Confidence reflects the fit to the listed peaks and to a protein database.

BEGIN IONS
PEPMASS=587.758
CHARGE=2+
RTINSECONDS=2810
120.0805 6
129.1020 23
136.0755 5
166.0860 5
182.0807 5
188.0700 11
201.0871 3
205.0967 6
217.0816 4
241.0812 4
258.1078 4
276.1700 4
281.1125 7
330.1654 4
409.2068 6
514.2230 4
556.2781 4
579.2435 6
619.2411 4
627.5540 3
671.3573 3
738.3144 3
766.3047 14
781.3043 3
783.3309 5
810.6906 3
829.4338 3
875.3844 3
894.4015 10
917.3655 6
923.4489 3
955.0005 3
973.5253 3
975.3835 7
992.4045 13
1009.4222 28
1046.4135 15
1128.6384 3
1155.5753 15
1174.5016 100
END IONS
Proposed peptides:
* KEDDMFKDF [0.99]
Modified residues: none
Chemical formula: C52H75N11O18S
Share of listed intensity explained: 63%
Backbone bonds with an ion: 6 of 8
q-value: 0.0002
Taxon: Homo sapiens
Observed mass: 1173.501 Da
Residues whose order the peaks leave open: D3-M5
Labelled peaks: 120.0805 = Imm-F; 166.0860 = y1+; 281.1125 = y2+; 409.2068 = y3+; 556.2781 = y4+; 579.2435 = p-NH3++; 619.2411 = b5+; 738.3144 = a6+; 766.3047 = b6+; 894.4015 = b7+; 917.3655 = y7+; 992.4045 = b8-NH3+; 1009.4222 = b8+; 1046.4135 = y8+; 1174.5016 = p+

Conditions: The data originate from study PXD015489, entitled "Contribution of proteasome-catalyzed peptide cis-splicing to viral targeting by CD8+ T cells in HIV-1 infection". organism=Homo sapiens. Sample details: strain: C8166; material: T cell line cells; treatment: HIV-1 IIIB infection; extract: HLA class I-bound peptides (W6/32 immunoprecipitation). Proteolytic digestion was not part of the sample preparation. Acquisition instrument: Orbitrap Fusion Lumos.